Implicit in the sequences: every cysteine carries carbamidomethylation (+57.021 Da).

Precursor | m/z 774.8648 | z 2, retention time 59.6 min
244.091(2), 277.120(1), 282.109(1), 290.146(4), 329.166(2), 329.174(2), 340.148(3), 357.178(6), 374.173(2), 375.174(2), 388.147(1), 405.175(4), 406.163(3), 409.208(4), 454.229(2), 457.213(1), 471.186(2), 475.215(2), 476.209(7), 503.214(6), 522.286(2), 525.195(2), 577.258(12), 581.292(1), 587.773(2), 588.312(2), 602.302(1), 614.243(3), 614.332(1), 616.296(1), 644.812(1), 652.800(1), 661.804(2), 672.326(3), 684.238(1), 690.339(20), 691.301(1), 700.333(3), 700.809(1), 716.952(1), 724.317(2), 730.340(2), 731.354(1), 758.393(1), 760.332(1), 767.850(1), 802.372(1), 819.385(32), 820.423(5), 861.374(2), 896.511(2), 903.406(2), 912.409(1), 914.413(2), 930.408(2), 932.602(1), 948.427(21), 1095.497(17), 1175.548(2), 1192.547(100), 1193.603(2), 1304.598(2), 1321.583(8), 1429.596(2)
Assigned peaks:
290.15,y2
405.18,y3
476.21,y4
577.26,y5
690.34,y6
819.39,y7
948.43,y8
1095.50,y9
1192.55,y10
1321.58,y11
357.18,b3
454.23,b4
730.34,b6
388.15,y3-NH3
672.33,y6-H2O
930.41,y8-H2O
587.77,y10-H2O²⁺
340.15,b3-NH3
244.09,int. NE
277.12,int. FE
374.17,int. EPF
406.16,int. FEE
503.21,int. EPFE
616.30,int. PFEEI
Sequences that fit:
  LNEPFEEITADDR (99%)
PTMs: none | Bond coverage: 10 of 12 | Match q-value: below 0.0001 | Protein: Cellular retinoic acid-binding protein 1 (fabp4a, A0A8C9X1J0) | Precursor neutral mass: 1547.715 Da | Stretches of unproven order: L1-N2, D12-R13

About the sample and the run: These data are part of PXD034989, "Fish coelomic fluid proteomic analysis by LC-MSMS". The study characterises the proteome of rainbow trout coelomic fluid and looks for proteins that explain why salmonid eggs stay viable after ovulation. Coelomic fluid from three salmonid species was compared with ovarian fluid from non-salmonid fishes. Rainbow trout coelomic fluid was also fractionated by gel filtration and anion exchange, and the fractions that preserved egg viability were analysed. Protease for the digest: trypsin. Acquisition was done on timsTOF Pro.